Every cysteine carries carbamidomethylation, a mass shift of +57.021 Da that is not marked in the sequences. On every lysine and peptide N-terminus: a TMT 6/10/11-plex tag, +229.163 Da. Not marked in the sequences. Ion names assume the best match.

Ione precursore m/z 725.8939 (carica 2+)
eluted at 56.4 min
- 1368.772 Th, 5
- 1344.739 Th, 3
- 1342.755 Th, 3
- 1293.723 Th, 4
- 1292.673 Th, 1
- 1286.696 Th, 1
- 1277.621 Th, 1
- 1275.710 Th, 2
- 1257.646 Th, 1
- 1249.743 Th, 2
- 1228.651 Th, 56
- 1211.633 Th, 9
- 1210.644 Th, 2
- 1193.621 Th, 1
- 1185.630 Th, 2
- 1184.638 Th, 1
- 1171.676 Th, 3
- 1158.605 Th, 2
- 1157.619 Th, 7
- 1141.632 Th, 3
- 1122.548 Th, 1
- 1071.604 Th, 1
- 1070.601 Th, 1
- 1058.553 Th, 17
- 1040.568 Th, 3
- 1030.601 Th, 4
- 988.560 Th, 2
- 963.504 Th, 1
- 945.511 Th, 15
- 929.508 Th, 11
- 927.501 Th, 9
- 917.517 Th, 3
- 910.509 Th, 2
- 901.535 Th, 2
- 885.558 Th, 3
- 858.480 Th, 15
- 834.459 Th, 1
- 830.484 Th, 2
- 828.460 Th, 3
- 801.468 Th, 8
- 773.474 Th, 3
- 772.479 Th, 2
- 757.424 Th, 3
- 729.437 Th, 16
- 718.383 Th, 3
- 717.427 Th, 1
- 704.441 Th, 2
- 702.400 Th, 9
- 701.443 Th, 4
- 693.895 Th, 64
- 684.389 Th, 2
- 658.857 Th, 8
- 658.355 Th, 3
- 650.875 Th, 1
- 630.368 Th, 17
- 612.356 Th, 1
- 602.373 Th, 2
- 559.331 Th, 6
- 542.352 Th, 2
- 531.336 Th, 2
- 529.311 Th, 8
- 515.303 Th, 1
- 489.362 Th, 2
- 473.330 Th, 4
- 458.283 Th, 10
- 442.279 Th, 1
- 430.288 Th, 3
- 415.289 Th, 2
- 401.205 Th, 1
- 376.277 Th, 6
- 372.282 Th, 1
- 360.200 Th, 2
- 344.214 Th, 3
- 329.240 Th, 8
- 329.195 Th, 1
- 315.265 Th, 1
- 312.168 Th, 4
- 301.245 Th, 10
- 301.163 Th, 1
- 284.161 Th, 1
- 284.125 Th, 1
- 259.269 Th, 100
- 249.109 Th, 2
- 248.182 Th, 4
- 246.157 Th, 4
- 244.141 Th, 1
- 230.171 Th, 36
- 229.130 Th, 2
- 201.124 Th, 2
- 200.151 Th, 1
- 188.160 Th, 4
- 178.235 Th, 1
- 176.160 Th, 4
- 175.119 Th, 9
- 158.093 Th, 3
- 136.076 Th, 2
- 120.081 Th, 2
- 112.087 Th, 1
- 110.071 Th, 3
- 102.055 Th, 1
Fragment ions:
prec-CH4SO^2 693.895
tag ion 230.171
b4 630.368
y10-CH4SO 1058.553
b5 729.437
b6 858.480
b7 945.511
y9-CH4SO 929.508
b2 458.283
a1 301.245
y1 175.119
b7-H2O 927.501
y5-CH4SO 529.311
b1 329.240
b3 559.331
a5 701.443
y2 246.157
y8-CH4SO 828.460
a7 917.517
b9-CH4SO 1141.632
y1-NH3 158.093
a2 430.288
y6-CH4SO 658.355
y7-CH4SO 757.424
y2-NH3 229.130
a4 602.373
a6 830.484
a3 531.336
y3-CH4SO 329.195
y4-CH4SO 442.279
imm(E) 102.055
b4-H2O 612.356
y10 1122.548
imm(R-NH3) 112.087
int(ETAV) 401.205
Proposed sequence: VETAVESLM[Oxidation]AR (0.99)
Mods: oxidation on M9 | Chemical formula: C58[13C]4H108N15[15N]O21S | Monoisotopic mass: 1449.7700 Da | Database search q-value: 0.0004 | Observed mass: 1449.773 Da

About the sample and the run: Organism(s): Bacillus subtilis PY79. Experimental condition: strain: PY79; material: mature spores; extract: high pH reversed-phase peptide fraction; fraction: 3. The digesting enzyme was trypsin. The instrument was Orbitrap Fusion.